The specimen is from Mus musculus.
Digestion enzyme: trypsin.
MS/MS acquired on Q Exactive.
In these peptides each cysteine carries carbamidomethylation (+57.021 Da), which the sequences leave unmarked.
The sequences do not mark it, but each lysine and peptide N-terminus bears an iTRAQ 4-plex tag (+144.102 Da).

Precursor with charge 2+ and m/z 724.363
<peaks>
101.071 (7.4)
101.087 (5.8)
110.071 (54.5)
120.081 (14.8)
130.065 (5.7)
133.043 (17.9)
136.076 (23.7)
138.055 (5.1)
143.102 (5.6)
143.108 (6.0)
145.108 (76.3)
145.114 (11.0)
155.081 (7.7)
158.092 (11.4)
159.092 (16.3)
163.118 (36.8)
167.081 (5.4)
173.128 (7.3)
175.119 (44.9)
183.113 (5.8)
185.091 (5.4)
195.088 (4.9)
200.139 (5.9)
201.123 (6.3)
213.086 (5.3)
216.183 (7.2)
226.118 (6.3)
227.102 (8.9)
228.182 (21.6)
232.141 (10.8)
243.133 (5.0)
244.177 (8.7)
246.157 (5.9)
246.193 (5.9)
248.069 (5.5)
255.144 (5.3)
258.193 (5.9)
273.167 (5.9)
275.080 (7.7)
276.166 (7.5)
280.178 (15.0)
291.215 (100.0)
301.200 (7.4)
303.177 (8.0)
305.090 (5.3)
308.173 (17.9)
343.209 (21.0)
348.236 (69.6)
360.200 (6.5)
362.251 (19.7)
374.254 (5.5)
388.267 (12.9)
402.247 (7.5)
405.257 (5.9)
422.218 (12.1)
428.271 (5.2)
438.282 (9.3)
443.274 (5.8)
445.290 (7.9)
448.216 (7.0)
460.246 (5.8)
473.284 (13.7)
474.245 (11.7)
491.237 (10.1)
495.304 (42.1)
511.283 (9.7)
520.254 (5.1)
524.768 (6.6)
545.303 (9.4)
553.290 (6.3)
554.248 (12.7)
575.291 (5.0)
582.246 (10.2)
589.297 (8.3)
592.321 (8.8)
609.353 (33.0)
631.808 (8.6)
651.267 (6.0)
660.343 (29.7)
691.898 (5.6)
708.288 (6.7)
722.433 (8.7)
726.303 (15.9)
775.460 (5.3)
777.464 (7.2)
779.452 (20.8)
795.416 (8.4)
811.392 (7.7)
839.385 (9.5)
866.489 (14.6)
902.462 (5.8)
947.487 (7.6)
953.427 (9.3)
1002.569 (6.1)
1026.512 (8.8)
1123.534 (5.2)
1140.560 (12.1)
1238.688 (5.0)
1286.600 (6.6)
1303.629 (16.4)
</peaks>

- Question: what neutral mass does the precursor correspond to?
  The expression (m/z − 1.00728) × 2 evaluates to 1446.711 Da.

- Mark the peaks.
  291.22 y(1); 348.24 y(2); 495.30 y(3); 609.35 y(4); 722.43 y(5); 779.45 y(6); 866.49 y(7); 1026.51 y(8); 1140.56 y(9); 308.17 b(1); 422.22 b(2); 582.25 b(3); 726.30 b(5); 839.39 b(6); 953.43 b(7); 592.32 y(4)-NH3; 1123.53 y(9)-NH3; 651.27 b(4)-H2O; 708.29 b(5)-H2O; 280.18 a(1); 554.25 a(3); 811.39 a(6); 305.09 int CSG; 120.08 F immonium; 133.04 C(cam) immonium; 136.08 Y immonium; 145.11 whole tag

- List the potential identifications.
  YNCSGLNFGK
ID confidence: 99%

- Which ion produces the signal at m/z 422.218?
  The signal at m/z 422.218 is annotated b(2): the first 2 residues (YN), charge 1+.

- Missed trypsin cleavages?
  Zero missed sites.